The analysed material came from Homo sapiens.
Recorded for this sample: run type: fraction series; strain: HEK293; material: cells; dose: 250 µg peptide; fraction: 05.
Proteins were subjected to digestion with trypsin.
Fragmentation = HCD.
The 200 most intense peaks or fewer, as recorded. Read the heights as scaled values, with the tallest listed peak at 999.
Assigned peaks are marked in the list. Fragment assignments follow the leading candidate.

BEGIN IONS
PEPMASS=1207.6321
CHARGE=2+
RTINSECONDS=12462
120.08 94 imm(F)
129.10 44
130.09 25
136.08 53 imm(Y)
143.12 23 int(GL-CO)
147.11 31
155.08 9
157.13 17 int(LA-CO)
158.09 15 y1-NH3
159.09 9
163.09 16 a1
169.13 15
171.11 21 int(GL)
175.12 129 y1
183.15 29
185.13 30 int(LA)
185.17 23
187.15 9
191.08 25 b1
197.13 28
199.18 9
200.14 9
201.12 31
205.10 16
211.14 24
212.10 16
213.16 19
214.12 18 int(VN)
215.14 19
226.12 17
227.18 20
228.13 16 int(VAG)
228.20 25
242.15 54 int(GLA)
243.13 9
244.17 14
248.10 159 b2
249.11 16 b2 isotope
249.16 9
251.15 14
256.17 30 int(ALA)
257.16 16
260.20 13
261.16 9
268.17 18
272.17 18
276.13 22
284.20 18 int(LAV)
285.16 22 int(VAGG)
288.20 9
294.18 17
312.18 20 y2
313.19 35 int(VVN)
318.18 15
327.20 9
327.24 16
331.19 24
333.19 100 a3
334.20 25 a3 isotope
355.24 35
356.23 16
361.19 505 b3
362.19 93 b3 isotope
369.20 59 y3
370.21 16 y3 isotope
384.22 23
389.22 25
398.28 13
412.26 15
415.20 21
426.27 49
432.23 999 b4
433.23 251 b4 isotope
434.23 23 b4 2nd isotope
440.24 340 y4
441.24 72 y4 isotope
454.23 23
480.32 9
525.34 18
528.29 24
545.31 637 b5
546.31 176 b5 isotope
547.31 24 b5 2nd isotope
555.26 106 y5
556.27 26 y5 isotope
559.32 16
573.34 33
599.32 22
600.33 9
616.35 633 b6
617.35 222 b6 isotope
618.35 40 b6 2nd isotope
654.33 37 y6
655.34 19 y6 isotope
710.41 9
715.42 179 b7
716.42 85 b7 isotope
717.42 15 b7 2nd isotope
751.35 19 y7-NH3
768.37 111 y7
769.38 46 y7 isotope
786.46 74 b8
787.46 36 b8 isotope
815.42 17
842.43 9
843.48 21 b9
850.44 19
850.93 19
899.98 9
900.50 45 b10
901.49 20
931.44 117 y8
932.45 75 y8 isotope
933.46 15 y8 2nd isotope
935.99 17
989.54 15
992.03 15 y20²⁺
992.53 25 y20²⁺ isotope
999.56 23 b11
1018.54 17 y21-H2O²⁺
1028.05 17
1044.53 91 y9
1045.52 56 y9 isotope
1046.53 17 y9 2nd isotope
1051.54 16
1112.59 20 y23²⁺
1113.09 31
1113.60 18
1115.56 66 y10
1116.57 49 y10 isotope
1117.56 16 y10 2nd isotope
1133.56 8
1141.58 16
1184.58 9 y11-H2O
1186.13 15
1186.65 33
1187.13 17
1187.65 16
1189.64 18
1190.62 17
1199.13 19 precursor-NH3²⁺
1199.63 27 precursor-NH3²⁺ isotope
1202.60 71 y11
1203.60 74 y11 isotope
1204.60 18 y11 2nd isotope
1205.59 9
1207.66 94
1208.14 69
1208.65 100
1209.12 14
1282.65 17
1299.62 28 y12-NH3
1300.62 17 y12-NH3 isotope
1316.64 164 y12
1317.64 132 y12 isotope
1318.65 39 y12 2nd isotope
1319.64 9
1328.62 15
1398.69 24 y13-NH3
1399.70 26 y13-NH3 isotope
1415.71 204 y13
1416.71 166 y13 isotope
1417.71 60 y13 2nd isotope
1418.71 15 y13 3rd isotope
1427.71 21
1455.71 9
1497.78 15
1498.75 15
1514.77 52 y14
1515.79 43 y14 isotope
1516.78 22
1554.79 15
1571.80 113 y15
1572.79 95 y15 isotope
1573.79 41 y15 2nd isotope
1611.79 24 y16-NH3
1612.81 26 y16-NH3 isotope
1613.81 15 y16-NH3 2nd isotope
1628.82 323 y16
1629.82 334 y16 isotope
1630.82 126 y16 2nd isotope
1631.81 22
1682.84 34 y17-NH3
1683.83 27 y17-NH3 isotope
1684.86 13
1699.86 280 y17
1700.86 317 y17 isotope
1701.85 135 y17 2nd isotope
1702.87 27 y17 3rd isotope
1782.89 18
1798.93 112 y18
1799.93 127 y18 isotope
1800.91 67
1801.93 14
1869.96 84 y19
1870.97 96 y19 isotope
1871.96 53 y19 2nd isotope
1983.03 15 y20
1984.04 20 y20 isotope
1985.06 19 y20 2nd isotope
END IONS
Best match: (carb)-FGLALAVAGGVVNSALYNVDAGHR
Posterior probability: 0.99
PTMs: carbamylation on the N-terminus
Chemical formula: C107H168N32O32
Calculated monoisotopic mass: 2413.2502 Da
Error: -0.2 ppm
Matched intensity: 84%
Organism: Homo sapiens
Neutral mass: 2413.250 Da
Order not fixed by the main ion series: none